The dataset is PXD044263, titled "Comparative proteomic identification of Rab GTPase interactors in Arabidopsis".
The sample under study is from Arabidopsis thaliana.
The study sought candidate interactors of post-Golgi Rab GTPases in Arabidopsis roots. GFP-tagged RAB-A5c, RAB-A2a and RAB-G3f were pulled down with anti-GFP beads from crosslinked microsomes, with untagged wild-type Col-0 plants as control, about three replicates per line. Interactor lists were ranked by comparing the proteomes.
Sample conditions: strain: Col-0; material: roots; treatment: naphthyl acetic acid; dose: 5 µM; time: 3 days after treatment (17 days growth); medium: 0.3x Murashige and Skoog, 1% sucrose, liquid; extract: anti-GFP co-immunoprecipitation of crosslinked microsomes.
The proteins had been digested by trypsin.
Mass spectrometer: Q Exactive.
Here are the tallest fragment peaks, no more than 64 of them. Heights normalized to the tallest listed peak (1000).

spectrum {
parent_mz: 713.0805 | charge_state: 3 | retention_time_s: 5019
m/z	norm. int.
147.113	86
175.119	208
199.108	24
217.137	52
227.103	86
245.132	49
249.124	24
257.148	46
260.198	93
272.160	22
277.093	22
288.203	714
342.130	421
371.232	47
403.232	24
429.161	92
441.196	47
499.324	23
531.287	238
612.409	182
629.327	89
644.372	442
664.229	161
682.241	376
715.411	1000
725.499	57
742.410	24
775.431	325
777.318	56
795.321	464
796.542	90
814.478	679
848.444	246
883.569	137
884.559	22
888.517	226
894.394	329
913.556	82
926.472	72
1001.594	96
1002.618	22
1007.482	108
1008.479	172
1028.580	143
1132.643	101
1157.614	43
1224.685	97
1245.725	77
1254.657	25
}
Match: LKGSLLLASPEDVVAIQDLR - 99%
Modified residues: none | Calculated mass: 2136.2154 Da | Precursor mass error: +2.0 ppm | Intensity explained: 60% | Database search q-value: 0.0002 | Neutral mass: 2136.220 Da
Interpreted peaks: 175.119 [y1], 288.203 [y2], 403.232 [y3], 531.287 [y4], 644.372 [y5], 715.411 [y6], 814.478 [y7], 913.556 [y8], 1028.580 [y9], 1157.614 [y10], 1254.657 [y11], 499.324 [b5], 612.409 [b6], 725.499 [b7], 796.542 [b8], 883.569 [b9], 1224.685 [b12], 199.108 [internal-PE-CO], 227.103 [internal-PE], 272.160 [internal-LAS], 342.130 [internal-PED], 371.232 [internal-GSLL], 429.161 [internal-SPED], 441.196 [internal-PEDV]